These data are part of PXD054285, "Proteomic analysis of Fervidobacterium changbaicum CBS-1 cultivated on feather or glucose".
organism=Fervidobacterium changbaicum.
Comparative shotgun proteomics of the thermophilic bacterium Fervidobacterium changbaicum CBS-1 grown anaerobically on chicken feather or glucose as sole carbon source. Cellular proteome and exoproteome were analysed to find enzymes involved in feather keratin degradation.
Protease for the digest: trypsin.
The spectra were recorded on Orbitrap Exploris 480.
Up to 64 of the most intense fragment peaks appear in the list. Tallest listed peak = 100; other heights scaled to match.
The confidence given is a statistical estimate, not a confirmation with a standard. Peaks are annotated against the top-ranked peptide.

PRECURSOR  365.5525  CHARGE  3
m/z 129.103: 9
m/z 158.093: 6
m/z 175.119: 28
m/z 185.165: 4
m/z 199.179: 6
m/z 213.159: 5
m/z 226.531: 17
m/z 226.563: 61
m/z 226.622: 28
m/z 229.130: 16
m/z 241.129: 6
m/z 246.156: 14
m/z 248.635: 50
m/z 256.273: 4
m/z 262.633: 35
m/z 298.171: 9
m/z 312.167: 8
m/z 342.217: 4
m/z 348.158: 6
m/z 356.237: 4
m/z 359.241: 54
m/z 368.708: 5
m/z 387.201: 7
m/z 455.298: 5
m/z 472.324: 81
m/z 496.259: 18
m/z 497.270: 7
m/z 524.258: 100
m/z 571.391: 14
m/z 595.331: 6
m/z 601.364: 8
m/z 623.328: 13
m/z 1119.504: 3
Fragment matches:
175.119	y1 +R
246.156	y2 +A
359.241	y3 +L
472.324	y4 +L
571.391	y5 +V
387.201	b3 +TRE
524.258	b4 +H
262.633	b4 2+
623.328	b5 +V
312.167	b5 2+
368.708	b6 2+ +L
158.093	y1-NH3
229.130	y2-NH3
342.217	y3-NH3
455.298	y4-NH3
241.129	b2-NH3
595.331	a5
185.165	int VL-CO
213.159	int VL
Leading candidate: TREHVLLAR
Assignment confidence: 0.99
Other possibilities: nothing close
Elemental formula: C47H83N17O13 | Theoretical neutral mass: 1093.6356 Da | Matched intensity: 64% | Bonds covered: 6 of 8 | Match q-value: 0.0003 | Protein: Elongation factor Tu (tuf, A0ABX5QRM1) | Cleavage: one end was not made by the enzyme